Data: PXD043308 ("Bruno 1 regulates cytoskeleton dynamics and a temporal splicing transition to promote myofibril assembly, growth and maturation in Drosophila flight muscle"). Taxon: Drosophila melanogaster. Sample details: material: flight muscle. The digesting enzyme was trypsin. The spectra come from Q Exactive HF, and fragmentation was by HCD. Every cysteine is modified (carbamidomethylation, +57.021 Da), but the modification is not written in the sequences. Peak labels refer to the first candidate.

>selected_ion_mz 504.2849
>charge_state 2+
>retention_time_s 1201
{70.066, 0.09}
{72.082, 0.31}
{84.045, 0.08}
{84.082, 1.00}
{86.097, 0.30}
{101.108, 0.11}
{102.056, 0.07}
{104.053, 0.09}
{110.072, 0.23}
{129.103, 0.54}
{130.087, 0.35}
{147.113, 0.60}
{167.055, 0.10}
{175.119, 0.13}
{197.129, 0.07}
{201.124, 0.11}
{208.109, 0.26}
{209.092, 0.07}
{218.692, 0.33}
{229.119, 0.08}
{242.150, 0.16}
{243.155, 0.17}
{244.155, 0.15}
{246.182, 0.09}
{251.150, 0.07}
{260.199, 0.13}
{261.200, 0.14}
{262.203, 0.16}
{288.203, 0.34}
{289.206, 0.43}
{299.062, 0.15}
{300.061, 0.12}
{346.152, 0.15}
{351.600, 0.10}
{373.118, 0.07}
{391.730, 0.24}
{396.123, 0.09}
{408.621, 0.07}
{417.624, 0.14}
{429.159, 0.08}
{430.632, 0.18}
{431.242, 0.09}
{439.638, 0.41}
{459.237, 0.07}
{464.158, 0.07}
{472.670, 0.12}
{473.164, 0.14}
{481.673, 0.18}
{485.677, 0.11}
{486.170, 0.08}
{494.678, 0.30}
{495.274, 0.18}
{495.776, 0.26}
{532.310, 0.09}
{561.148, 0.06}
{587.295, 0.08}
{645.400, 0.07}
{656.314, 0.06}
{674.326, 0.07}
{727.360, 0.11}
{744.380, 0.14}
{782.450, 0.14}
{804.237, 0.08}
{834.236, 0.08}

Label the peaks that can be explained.
70.066,immonium P
72.082,immonium V
84.045,immonium Q-NH3
84.082,immonium K-NH3
86.097,immonium L/I
101.108,immonium K
110.072,immonium H
129.103,y1-H2O
130.087,y1-NH3
147.113,y1
208.109,b2-H2O
209.092,b2-NH3
246.182,y2
346.152,b3-NH3
391.730,y7^2+
459.237,b4-NH3
495.776,precursor-NH3^2+
532.310,y5
587.295,b5-NH3
645.400,y6
674.326,b6-NH3
744.380,b7-H2O
782.450,y7

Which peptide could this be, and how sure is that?
QPHIQSAVK, very strong, 99%

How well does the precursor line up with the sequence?
The computed m/z is 504.2853; the error is therefore -0.7 ppm.

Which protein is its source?
RE40412p (Dmel\CG3420, Q8SYQ8), residues 128 to 136.

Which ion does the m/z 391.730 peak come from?
It is y7^2+ at m/z 391.730: the last 7 residues (HIQSAVK), charge 2+.